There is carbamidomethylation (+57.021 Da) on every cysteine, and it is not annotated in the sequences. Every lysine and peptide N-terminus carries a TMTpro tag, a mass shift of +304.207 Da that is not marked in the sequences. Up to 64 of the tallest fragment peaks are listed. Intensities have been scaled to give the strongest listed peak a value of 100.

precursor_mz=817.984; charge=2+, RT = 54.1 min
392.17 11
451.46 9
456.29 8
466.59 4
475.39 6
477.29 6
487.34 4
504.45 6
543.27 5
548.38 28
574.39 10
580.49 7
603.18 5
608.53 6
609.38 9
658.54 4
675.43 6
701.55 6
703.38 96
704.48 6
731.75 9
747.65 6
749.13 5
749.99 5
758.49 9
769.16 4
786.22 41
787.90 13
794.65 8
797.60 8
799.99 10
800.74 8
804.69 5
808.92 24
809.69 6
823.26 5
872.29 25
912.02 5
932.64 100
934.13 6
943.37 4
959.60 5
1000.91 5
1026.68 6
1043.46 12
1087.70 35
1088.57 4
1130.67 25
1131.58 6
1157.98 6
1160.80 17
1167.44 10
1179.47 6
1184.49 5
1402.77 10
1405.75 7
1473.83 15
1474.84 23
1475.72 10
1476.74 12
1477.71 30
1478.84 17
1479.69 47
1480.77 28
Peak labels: y1 +K (451.46); y3 +GT (609.38); y6 +PPE (932.64); y8 +VE (1160.80); b2 +GI (475.39); b3 +V (574.39); b4 +E (703.38); b7 +PPE (1026.68); b9 +GT (1184.49); a4 (675.43); p-H2O++ (808.92); b4 isotope (704.48)
Best hit: GIVEPPEGTK 0.90
Modifications: only the fixed ones
Theoretical neutral mass: 1633.9536 Da
Share of listed intensity explained: 33%
Bonds covered: 5 of 9
From protein: Cytidine monophosphate-N-acetylneuraminic acid hydroxylase (Cmah, Q61419)
Observed mass: 1633.953 Da
Order taken from the database: G1-I2, P5-E7, G8-T9

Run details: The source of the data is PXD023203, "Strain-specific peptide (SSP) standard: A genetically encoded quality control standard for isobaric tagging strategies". The sample analysed here came from Mus musculus. Recorded for this sample: material: liver; mixed channels: liver from 8 mouse strains (129S1/SvImJ, A/J, C57BL/6J, CAST/EiJ, NOD/ShiLtJ, NZO/HlLtJ, PWK/PhJ, WSB/EiJ). Cleaved with trypsin. Instrument and fragmentation method: Orbitrap Eclipse, CID. Fragment tolerance: 0.5 m/z.